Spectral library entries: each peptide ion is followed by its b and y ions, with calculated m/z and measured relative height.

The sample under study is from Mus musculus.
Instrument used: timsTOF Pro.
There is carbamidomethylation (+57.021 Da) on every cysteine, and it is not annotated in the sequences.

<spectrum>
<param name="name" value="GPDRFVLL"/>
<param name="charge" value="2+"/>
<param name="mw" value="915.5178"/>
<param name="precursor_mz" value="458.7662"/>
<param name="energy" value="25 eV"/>
<mz_values>426.210 573.278 647.424 672.346 762.451 785.430</mz_values>
<intensity_values>25 29 52 56 20 100</intensity_values>
<ion>"b4" "b5" "y5" "b6" "y6" "b7"</ion>
</spectrum>

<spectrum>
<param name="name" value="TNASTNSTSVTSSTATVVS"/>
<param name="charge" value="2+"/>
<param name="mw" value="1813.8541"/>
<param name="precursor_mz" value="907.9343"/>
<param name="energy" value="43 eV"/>
<mz_values>374.167 475.215 589.258 676.290 777.337 852.431 864.369 951.499 963.438 1038.531 1064.485</mz_values>
<intensity_values>87 93 90 91 100 13 56 81 15 49 60</intensity_values>
<ion>"b4" "b5" "b6" "b7" "b8" "y9" "b9" "y10" "b10" "y11" "b11"</ion>
</spectrum>

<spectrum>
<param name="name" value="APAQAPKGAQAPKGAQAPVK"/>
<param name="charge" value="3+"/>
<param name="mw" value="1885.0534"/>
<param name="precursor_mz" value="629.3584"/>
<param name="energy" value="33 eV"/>
<mz_values>343.234 368.193 414.271 439.230 448.272 460.751 483.790 496.270 536.283 637.354 664.378 670.388 721.399 724.423 736.902 759.941 772.421 798.483 823.970 859.489 895.536 908.015 920.495 966.573 991.532</mz_values>
<intensity_values>35 100 43 46 56 49 76 63 33 35 36 18 48 45 30 28 33 32 66 85 67 69 41 39 55</intensity_values>
<ion>"y3" "b4" "y4" "b5" "y9++" "b10++" "y10++" "b11++" "b6" "b14++" "b7" "y7" "b8" "y15++" "b16++" "y16++" "b17++" "y8" "y17++" "y18++" "y9" "y19++" "b10" "y10" "b11"</ion>
</spectrum>

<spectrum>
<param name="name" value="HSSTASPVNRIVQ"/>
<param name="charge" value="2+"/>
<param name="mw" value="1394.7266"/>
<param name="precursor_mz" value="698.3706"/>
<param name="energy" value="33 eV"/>
<mz_values>312.130 359.229 413.178 484.215 515.330 571.247 629.373 668.300 728.441 767.368 825.494 912.526 983.563 1037.512 1084.611</mz_values>
<intensity_values>49 16 61 40 36 64 44 7 45 41 100 47 76 20 40</intensity_values>
<ion>"b3" "y3" "b4" "b5" "y4" "b6" "y5" "b7" "y6" "b8" "y7" "y8" "y9" "b10" "y10"</ion>
</spectrum>

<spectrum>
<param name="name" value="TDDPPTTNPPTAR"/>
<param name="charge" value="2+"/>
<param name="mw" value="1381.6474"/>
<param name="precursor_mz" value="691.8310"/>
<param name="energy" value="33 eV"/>
<mz_values>332.109 429.162 444.257 526.214 541.309 627.262 655.352 728.310 756.400 842.353 857.448 939.405 954.500 1036.458 1051.553</mz_values>
<intensity_values>23 40 27 25 100 22 87 27 22 22 39 23 61 13 22</intensity_values>
<ion>"b3" "b4" "y4" "b5" "y5" "b6" "y6" "b7" "y7" "b8" "y8" "b9" "y9" "b10" "y10"</ion>
</spectrum>

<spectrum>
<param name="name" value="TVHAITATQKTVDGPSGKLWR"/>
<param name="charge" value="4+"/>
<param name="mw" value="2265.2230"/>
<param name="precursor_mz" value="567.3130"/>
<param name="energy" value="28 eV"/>
<mz_values>338.182 361.198 409.219 422.245 450.756 474.282 508.270 522.303 557.804 576.822 602.377 608.328 623.351 659.399 672.375 683.870 694.388 746.431 760.907 786.928 795.436 843.484 872.971 900.505 923.495 929.513 1015.532</mz_values>
<intensity_values>73 62 41 69 81 44 32 38 56 40 18 100 41 23 38 48 7 35 18 47 41 27 34 41 51 64 44</intensity_values>
<ion>"b3" "y2" "b4" "y7++" "y8++" "y3" "y9++" "b5" "y10++" "b11++" "y4" "y11++" "b6" "y5" "y12++" "b13++" "b7" "y6" "b15++" "y14++" "b8" "y7" "y16++" "y8" "b9" "y17++" "y9"</ion>
</spectrum>

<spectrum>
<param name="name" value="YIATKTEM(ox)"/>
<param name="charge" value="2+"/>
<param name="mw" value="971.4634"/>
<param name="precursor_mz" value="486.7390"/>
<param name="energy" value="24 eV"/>
<mz_values>295.096 348.192 396.144 524.238 625.286 678.382 696.323 807.425 809.407</mz_values>
<intensity_values>5 7 11 7 26 6 100 7 15</intensity_values>
<ion>"y2" "b3" "y3" "y4" "y5" "b6" "y6" "b7" "y7"</ion>
</spectrum>

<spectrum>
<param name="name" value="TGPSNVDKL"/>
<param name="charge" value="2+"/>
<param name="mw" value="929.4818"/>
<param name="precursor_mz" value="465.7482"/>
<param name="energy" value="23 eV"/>
<mz_values>343.161 375.224 474.292 556.273 588.335 671.299 675.367 772.420 799.394 829.441</mz_values>
<intensity_values>17 63 37 30 61 35 76 100 53 40</intensity_values>
<ion>"b4" "y3" "y4" "b6" "y5" "b7" "y6" "y7" "b8" "y8"</ion>
</spectrum>